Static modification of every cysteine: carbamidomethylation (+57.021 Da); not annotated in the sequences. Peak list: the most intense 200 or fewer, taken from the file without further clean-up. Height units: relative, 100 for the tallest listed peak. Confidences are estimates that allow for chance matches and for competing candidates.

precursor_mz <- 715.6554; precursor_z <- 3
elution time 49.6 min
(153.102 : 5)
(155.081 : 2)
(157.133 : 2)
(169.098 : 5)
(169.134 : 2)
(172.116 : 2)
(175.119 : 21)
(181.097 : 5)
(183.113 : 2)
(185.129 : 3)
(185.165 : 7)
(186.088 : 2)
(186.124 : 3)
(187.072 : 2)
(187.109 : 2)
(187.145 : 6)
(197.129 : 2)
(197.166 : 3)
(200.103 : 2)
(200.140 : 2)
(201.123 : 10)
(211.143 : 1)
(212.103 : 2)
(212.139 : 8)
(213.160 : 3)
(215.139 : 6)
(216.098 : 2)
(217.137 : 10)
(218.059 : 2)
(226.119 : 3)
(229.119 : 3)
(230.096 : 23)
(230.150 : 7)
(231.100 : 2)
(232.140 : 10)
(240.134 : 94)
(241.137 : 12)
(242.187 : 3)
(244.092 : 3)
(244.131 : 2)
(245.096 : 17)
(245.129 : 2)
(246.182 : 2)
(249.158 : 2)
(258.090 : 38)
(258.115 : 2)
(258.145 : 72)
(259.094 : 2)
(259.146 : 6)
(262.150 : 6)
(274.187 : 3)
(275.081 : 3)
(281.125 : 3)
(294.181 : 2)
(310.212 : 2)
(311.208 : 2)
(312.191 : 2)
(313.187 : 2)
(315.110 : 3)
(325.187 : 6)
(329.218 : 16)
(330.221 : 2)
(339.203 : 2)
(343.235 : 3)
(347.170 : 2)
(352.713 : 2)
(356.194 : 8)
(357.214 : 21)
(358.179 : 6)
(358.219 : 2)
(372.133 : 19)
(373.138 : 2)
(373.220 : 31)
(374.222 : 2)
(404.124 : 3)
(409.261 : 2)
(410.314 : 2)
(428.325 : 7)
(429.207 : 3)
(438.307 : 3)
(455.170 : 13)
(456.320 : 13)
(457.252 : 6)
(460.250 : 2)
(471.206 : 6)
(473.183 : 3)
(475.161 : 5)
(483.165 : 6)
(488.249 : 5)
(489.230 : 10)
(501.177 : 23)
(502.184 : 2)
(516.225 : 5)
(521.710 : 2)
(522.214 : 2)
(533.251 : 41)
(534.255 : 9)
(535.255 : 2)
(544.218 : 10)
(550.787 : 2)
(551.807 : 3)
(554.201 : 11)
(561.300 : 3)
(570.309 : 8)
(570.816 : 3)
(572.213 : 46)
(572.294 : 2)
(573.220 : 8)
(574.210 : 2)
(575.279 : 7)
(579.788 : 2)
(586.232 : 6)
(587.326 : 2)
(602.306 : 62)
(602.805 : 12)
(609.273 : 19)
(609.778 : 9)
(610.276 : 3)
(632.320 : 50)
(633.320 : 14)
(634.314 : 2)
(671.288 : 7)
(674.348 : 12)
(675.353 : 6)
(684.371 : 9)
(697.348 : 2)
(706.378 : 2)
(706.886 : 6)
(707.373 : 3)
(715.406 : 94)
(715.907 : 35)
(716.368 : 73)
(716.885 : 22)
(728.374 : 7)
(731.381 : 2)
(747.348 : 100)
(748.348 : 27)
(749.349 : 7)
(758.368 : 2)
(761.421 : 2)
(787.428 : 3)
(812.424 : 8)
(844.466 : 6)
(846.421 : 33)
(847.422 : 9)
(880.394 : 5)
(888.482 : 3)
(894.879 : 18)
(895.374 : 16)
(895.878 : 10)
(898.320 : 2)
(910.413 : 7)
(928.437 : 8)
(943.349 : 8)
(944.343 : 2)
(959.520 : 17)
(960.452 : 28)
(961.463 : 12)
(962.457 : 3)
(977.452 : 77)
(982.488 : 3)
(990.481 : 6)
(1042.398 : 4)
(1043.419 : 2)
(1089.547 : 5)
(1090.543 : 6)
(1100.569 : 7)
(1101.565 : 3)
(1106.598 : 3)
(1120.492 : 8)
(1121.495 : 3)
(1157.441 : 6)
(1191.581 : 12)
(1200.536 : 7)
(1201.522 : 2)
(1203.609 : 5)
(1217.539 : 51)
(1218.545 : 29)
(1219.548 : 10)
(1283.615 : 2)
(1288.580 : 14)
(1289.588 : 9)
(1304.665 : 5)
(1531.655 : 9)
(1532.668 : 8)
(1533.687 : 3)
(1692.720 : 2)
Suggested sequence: GSIVPCGGEAPCNVDVCPTR (prob. 0.99)
Modified residues: only the fixed ones | Theoretical neutral mass: 2143.9449 Da | Mass error: -0.2 ppm | Intensity explained: 55% | Bonds covered: 13 of 19 | From protein: Adventurous gliding motility protein CglB (cglB, Q1D7V5) | Species: Myxococcus xanthus | Order not fixed by the main ion series: G1-I3, P5-C6, G7-E9, P18-T19
Fragment matches: 169.10 [internal-AP]; 169.13 [internal-VP-CO]; 175.12 [y1]; 183.11 [internal-SI-H2O]; 185.17 [internal-IV-CO]; 187.07 [internal-GE]; 197.13 [internal-VP]; 201.12 [internal-SI]; 213.16 [internal-IV]; 218.06 [internal-CG]; 230.10 [internal-PC-CO]; 230.15 [a3]; 231.10 [internal-PC-CO isotope]; 240.13 [b3-H2O]; 241.14 [b3-H2O isotope]; 244.09 [internal-GGE]; 258.09 [internal-PC]; 258.15 [b3]; 259.09 [internal-PC isotope]; 259.15 [b3 isotope]; 275.08 [internal-CN]; 310.21 [internal-IVP]; 329.22 [a4]; 330.22 [a4 isotope]; 339.20 [b4-H2O]; 356.19 [y3-NH3]; 357.21 [b4]; 358.22 [b4 isotope]; 372.13 [internal-PCN]; 373.14 [internal-PCN isotope]; 373.22 [y3]; 374.22 [y3 isotope]; 404.12 [internal-CGGE]; 471.21 [internal-PCNV]; 501.18 [internal-PCGGE]; 502.18 [internal-PCGGE isotope]; 516.23 [y4-NH3]; 533.25 [y4]; 534.26 [y4 isotope]; 535.26 [y4 2nd isotope]; 572.21 [internal-PCGGEA]; 573.22 [internal-PCGGEA isotope]; 586.23 [internal-PCNVD]; 609.27 [y10++]; 609.78 [y10++ isotope]; 610.28 [y10++ 2nd isotope]; 632.32 [y5]; 633.32 [y5 isotope]; 747.35 [y6]; 748.35 [y6 isotope]; 749.35 [y6 2nd isotope]; 846.42 [y7]; 847.42 [y7 isotope]; 894.88 [y16++]; 895.37 [y16++ isotope]; 895.88 [y16++ 2nd isotope]; 910.41 [b10-H2O]; 960.45 [y8]; 961.46 [y8 isotope]; 1120.49 [y9]; 1121.50 [y9 isotope]; 1217.54 [y10]; 1218.55 [y10 isotope]; 1219.55 [y10 2nd isotope]; 1288.58 [y11]; 1289.59 [y11 isotope]; 1531.66 [y14]; 1532.67 [y14 isotope]

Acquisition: The analysed material came from Myxococcus xanthus DK 1622. Conditions of this sample: strain: DK1622 derivative. The peptides result from digestion with trypsin. The mass spectrometer used for acquisition was Q Exactive.